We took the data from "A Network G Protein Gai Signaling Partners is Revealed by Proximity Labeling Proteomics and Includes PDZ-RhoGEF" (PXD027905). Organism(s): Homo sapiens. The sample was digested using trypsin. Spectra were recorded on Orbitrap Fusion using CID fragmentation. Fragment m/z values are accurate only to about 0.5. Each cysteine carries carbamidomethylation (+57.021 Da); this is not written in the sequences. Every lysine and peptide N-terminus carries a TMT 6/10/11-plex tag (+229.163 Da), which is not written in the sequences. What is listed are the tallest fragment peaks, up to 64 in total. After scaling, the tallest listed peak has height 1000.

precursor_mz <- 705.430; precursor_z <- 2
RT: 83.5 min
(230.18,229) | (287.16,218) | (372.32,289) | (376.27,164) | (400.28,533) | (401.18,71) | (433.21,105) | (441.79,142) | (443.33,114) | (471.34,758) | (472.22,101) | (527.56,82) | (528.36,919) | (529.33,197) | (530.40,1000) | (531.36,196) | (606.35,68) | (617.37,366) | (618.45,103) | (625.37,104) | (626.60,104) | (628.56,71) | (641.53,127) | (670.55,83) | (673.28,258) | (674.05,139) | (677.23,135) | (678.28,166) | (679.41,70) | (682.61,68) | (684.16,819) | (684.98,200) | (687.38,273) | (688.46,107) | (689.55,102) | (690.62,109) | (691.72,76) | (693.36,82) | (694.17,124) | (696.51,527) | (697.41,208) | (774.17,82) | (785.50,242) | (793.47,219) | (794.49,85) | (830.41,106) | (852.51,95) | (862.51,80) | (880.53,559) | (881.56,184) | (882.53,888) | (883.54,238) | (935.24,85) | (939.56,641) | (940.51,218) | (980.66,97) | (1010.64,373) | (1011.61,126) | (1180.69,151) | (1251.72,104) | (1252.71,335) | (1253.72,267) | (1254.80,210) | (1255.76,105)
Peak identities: 376.27 [y1 +K] | 433.21 [y2 +G] | 530.40 [y3 +P] | 617.37 [y4 +S] | 688.46 [y5 +A] | 785.50 [y6 +P] | 882.53 [y7 +P] | 441.79 [y7^2] | 939.56 [y8 +G] | 1010.64 [y9 +A] | 287.16 [b1 +G] | 400.28 [b2 +L] | 471.34 [b3 +A] | 528.36 [b4 +G] | 625.37 [b5 +P] | 793.47 [b7 +PA] | 880.53 [b8 +S] | 862.51 [b8-H2O] | 372.32 [a2] | 443.33 [a3] | 852.51 [a8] | 696.51 [prec-H2O^2] | 401.18 [b2+i] | 472.22 [b3+i] | 529.33 [b4+i] | 531.36 [y3+i] | 618.45 [y4+i] | 794.49 [b7+i] | 881.56 [b8+i] | 883.54 [y7+i] | 940.51 [y8+i] | 1011.61 [y9+i]
Sequence: GLAGPPASPGK, probability 99%
Modified residues: only the fixed ones; Formula: C58[13C]8H110N14[15N]2O17; Matched intensity: 66%; Cleavages seen: 10 of 10; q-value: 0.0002; Protein: NHS-like protein 3 (NHSL3, Q9P206); Location: 538-548; Residues whose order the peaks leave open: none